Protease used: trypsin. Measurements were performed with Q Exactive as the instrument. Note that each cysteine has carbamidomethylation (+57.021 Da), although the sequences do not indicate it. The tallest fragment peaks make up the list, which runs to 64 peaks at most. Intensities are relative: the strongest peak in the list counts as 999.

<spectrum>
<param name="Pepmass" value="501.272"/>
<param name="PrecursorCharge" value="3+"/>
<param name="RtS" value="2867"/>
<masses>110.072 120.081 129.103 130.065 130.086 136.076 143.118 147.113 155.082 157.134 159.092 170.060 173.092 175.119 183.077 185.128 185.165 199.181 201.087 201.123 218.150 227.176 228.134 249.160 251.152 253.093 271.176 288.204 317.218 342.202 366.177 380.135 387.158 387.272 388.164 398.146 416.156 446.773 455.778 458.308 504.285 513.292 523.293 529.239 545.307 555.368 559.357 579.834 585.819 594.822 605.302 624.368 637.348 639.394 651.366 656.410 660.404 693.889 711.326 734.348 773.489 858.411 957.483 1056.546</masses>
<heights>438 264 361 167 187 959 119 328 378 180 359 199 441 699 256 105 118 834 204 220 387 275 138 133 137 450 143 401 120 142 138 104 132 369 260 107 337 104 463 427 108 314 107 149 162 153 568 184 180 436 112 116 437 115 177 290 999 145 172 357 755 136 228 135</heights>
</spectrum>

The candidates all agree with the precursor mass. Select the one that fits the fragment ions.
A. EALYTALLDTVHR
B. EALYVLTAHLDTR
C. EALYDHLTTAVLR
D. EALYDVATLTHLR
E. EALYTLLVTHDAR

Chosen: C (EALYDHLTTAVLR).

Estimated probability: 99%
Peak annotations: y1 at 175.12, y2 at 288.20, y3 at 387.27, y4 at 458.31, y5 at 559.36, y6 at 660.40, y7 at 773.49, y8^2 at 455.78, y9^2 at 513.29, y10^2 at 594.82, y11^2 at 651.37, b2 at 201.09, y2-NH3 at 271.18, y8-H2O^2 at 446.77, y9-H2O^2 at 504.29, y10-H2O^2 at 585.82, b2-H2O at 183.08, a2 at 173.09, int. AL-CO at 157.13, int. AL at 185.13, int. HL at 251.15, int. DH at 253.09, int. DHL at 366.18, int. YDH at 416.16, int. LYDH at 529.24, imm H at 110.07, imm Y at 136.08